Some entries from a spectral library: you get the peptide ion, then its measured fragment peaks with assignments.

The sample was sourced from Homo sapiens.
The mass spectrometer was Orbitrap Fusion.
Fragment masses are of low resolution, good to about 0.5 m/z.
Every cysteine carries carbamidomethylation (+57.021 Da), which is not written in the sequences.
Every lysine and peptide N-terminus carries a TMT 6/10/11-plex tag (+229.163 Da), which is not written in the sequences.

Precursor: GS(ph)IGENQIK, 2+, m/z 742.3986
* 230.15, int 10
* 287.18, int 5 b(1)
* 356.16, int 14 b(2)-98
* 376.25, int 28 y(1)
* 441.25, int 7
* 454.16, int 6 b(2)
* 463.16, int 3
* 469.23, int 17 b(3)-98
* 472.24, int 4 y(2)-17
* 489.32, int 11 y(2)
* 513.16, int 3
* 526.29, int 3 b(4)-98
* 559.28, int 7
* 611.25, int 3
* 614.81, int 3
* 615.94, int 8
* 617.35, int 6 y(3)
* 624.35, int 3 b(4)
* 627.28, int 3
* 635.26, int 5
* 644.30, int 100
* 645.02, int 8
* 653.45, int 7
* 655.29, int 13 b(5)-98
* 669.98, int 3
* 671.29, int 6
* 673.31, int 3
* 675.25, int 3
* 676.10, int 6
* 678.37, int 8
* 679.36, int 9
* 684.54, int 73
* 698.44, int 5
* 702.32, int 59
* 709.84, int 11
* 710.55, int 2
* 714.30, int 7 y(4)-17
* 720.20, int 4
* 724.33, int 11
* 725.42, int 4
* 731.34, int 19 y(4)
* 733.26, int 34 prec-18^2
* 733.86, int 27
* 753.28, int 6 b(5)
* 769.34, int 5 b(6)-98
* 860.37, int 5 y(5)
* 897.38, int 12 b(7)-98
* 917.49, int 27 y(6)
* 923.29, int 3
* 995.34, int 3 b(7)
* 1010.46, int 15 b(8)-98
* 1028.51, int 4
* 1030.54, int 21 y(7)
* 1031.42, int 4 y(7)+i
* 1099.52, int 12 y(8)-98
* 1108.40, int 9 b(8)
* 1156.60, int 6
* 1213.53, int 4
* 1227.59, int 5
* 1228.59, int 8
* 1229.53, int 6
* 1230.59, int 24
* 1231.56, int 16
* 1328.57, int 2
Assignment confidence: confident, 99%

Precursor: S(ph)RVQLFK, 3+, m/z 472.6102
* 173.08, int 3
* 175.10, int 2
* 176.10, int 2
* 228.20, int 8 b(2)-98^2
* 230.13, int 9
* 255.01, int 2
* 262.14, int 5
* 262.95, int 2
* 263.59, int 4
* 277.36, int 4
* 312.42, int 7
* 316.04, int 2
* 319.17, int 2
* 333.19, int 4
* 341.72, int 11 b(4)-98^2
* 376.23, int 26 y(1)
* 377.18, int 3 y(1)+i
* 382.39, int 2
* 384.14, int 4
* 389.72, int 2
* 390.72, int 11 b(4)^2
* 398.35, int 7 b(5)-98^2
* 413.16, int 2
* 423.67, int 4
* 424.96, int 2
* 428.27, int 5
* 430.01, int 3
* 430.69, int 6
* 433.16, int 3
* 434.03, int 26
* 445.91, int 100
* 447.11, int 6
* 455.09, int 2
* 456.27, int 3
* 457.71, int 2
* 458.66, int 2
* 463.58, int 5
* 464.24, int 2
* 465.18, int 4
* 466.70, int 10 prec-18^3
* 480.71, int 10
* 510.30, int 2 y(6)^2
* 520.78, int 2 b(6)^2
* 523.26, int 37 y(2)
* 524.21, int 6 y(2)+i
* 536.15, int 2
* 537.20, int 9
* 544.91, int 10
* 554.29, int 3 b(3)-98
* 571.98, int 28
* 573.26, int 25
* 580.54, int 38
* 581.45, int 38
* 582.35, int 34
* 594.69, int 3
* 595.55, int 2
* 596.50, int 2
* 629.65, int 2
* 636.33, int 20 y(3)
* 665.25, int 9
* 746.45, int 2
* 764.39, int 8 y(4)
* 778.34, int 3
* 863.39, int 4 y(5)
Assignment confidence: confident, 99%

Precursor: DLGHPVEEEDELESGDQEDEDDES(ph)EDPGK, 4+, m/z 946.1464
* 265.71, int 10 y(3)^2
* 323.21, int 8 y(4)^2
* 376.19, int 11 y(1)
* 433.25, int 12 y(2)
* 529.32, int 6
* 530.28, int 100 y(3)
* 531.26, int 21 y(3)+i
* 618.38, int 7 b(9)^2
* 645.33, int 18 y(4)
* 650.78, int 9 y(9)^2
* 652.19, int 8 b(4)
* 675.90, int 15 b(10)^2
* 740.49, int 36 b(11)^2
* 741.38, int 6
* 772.85, int 9 y(11)^2
* 796.85, int 39 b(12)^2
* 797.57, int 17
* 852.39, int 9 y(13)-98^2 or b(13)-18^2
* 861.26, int 68
* 861.87, int 81 b(13)^2
* 892.76, int 7
* 896.03, int 9 b(14)-18^2
* 897.22, int 11
* 905.05, int 39 b(14)^2
* 906.16, int 9
* 907.66, int 15
* 913.33, int 34
* 933.25, int 6 b(15)^2
* 934.11, int 14
* 972.62, int 7 y(7)-98
* 973.44, int 6 y(7)-98+i
* 981.99, int 10 y(16)-98^2 or b(16)-18^2
* 991.04, int 25 b(16)^2
* 1007.85, int 6
* 1014.05, int 11
* 1031.00, int 17 y(16)^2
* 1046.41, int 25
* 1052.25, int 44
* 1054.77, int 9
* 1055.52, int 14
* 1079.00, int 15
* 1085.08, int 19
* 1095.45, int 7 y(17)^2
* 1103.47, int 6
* 1110.62, int 7 b(18)-18^2
* 1119.59, int 32 b(18)^2
* 1120.42, int 10
* 1177.16, int 16 b(19)^2
* 1236.10, int 7
* 1241.65, int 30 b(20)^2
* 1242.61, int 7
* 1299.21, int 16 b(21)^2
* 1300.13, int 9
* 1347.67, int 6 b(22)-18^2
* 1356.60, int 13 b(22)^2
* 1421.27, int 14 b(23)^2
* 1531.29, int 12
* 1532.30, int 8
* 1569.16, int 14 b(25)^2
* 1577.71, int 14 b(26)-98^2
* 1578.47, int 6
* 1617.73, int 7 b(26)-18^2
* 1626.74, int 99 b(26)^2
* 1627.49, int 33
Assignment confidence: confident, 99%